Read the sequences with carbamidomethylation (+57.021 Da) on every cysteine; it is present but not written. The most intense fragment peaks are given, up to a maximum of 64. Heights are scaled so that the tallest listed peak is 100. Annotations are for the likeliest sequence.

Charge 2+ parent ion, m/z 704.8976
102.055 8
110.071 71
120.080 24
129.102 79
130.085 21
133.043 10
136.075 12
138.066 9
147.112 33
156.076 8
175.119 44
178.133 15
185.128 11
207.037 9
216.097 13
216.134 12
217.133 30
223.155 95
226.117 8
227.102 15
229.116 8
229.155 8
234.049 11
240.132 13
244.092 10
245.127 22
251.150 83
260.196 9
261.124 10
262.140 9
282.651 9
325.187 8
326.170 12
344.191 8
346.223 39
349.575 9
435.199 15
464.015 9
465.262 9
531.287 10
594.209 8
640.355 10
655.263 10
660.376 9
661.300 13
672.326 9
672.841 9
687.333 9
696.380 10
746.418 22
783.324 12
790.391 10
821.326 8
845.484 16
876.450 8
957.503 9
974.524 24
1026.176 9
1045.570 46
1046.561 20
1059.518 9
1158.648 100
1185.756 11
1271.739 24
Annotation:
  102.055 immonium E
  110.071 immonium H
  175.119 y1
  185.128 int(LA)
  216.134 int(SK)
  223.155 a2
  229.116 int(EV)
  251.150 b2
  344.191 int(SKQ)
  346.223 b3-H2O
  531.287 y4
  696.380 prec-NH3²⁺
  746.418 y6
  845.484 y7
  957.503 y8-NH3
  974.524 y8
  1045.570 y9
  1158.648 y10
  1271.739 y11
Best match: HLLAEVSKQVER
Confidence: almost certain, 99%
Alternative assignments: none found
Mass error: -2.0 ppm
Intensity explained: 51%
Backbone bonds with an ion: 8 of 11
Measured neutral mass: 1407.781 Da

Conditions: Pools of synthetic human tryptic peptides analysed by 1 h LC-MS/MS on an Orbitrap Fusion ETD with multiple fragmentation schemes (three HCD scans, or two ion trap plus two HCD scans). Dissociation method: HCD. Sample: chemically synthesised peptides.